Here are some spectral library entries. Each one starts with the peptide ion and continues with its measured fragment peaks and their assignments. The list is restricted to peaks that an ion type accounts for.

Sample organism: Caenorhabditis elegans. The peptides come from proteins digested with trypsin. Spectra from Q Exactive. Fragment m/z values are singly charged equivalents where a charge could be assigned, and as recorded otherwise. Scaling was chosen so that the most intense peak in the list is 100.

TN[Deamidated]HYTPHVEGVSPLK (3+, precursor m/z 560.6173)
[147.113] 100 y1
[354.141] 32 b3
[357.251] 54 y3
[600.372] 31 y6
[653.297] 50 b12-H2O++
[729.416] 87 y7
[824.368] 37 a7
[828.480] 49 y8
[852.364] 88 b7
[965.538] 33 y9
[1062.593] 56 y10
[1137.499] 43 b10
[1323.597] 61 b12
[1463.767] 73 y13
Confidence: 95%

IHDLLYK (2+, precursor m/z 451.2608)
[147.113] 34 y1
[201.123] 2 internal DL-CO
[223.155] 10 a2
[229.119] 11 internal DL
[251.150] 28 b2
[253.093] 12 internal HD
[310.176] 22 y2
[342.203] 8 internal DLL
[348.168] 3 b3-H2O
[366.176] 24 b3
[423.260] 2 y3
[479.260] 25 b4
[536.344] 5 y4
[592.344] 3 b5
[651.372] 24 y5
[788.429] 100 y6
Confidence: 99%

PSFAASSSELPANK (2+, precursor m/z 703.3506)
[147.113] 16 y1
[185.092] 14 b2
[261.154] 10 y2
[332.161] 17 b3
[429.244] 100 y4
[846.354] 10 b9-H2O
[932.468] 20 y9
[1003.502] 33 y10
Confidence: 99%